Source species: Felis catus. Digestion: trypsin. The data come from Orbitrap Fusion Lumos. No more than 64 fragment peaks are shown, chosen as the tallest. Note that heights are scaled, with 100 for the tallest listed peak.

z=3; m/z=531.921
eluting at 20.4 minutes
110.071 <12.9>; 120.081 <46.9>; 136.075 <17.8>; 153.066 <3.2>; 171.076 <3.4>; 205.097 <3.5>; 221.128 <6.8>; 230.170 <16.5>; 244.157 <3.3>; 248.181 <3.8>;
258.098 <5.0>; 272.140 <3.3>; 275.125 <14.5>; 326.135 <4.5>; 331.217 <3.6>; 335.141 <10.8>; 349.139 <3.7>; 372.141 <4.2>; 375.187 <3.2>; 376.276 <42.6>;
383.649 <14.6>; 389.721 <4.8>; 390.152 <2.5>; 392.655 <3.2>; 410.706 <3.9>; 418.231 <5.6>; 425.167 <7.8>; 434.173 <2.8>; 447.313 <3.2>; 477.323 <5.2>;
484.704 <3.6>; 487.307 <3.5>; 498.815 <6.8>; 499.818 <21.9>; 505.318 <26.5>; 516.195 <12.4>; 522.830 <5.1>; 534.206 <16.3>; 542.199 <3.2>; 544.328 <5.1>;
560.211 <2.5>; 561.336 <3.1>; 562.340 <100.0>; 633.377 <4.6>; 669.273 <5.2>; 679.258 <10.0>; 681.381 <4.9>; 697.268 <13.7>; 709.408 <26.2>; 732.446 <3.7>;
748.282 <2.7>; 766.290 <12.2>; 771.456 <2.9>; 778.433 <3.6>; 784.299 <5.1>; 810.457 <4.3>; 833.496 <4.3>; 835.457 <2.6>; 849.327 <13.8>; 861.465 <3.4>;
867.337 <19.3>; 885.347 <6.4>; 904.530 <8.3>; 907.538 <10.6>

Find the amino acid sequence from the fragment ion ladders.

The 3+ precursor ion, m/z 531.921, has neutral mass 1592.741 Da.

y ions in order from the C-terminus, measured from water plus a proton (19.018):
y1 376.276: +357.258 = K(+229.16)
y2 505.318: +129.042 = E
y3 562.340: +57.022 = G
y4 709.408: +147.068 = F
y5 810.457: +101.049 = T
What remains between the final y ion and the whole peptide (MH+)? 783.29 = a gap of unknown composition

b ions, from the N-terminus, starting at a proton (1.007):
b2 275.125: +274.118 = maybe H + H
b3 390.152: +115.027 = D
b5 534.206: +144.054 = possibly G + S (order not shown)
b6 697.268: +163.062 = Y
b7 784.299: +87.031 = S
b8 885.347: +101.048 = T

Sequence with mass gaps: [274.118]D[144.054]YSTFGEK[TMT6plex].

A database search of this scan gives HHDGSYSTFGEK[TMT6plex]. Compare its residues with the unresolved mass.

274.118: HH, 274.118 by calculation
144.054: GS, 144.053 by calculation
Calculated mass 1592.742 Da; observed 1592.741 Da.

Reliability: confident, 99%
Interpreted peaks:
- 110.07: immonium H
- 120.08: immonium F
- 136.08: immonium Y
- 205.10: internal-FG
- 230.17: tag ion
- 244.16: y(2)-H2O²⁺
- 275.13: b(2)
- 349.14: b(6)²⁺
- 372.14: b(3)-H2O
- 376.28: y(1)
- 383.65: b(7)-H2O²⁺
- 390.15: b(3)
- 392.66: b(7)²⁺
- 434.17: b(8)-H2O²⁺
- 487.31: y(2)-H2O
- 505.32: y(2)
- 516.20: b(5)-H2O
- 534.21: b(5)
- 544.33: y(3)-H2O
- 562.34: y(3)
- 669.27: a(6)
- 679.26: b(6)-H2O
- 697.27: b(6)
- 709.41: y(4)
- 766.29: b(7)-H2O
- 784.30: b(7)
- 810.46: y(5)
- 867.34: b(8)-H2O
- 885.35: b(8)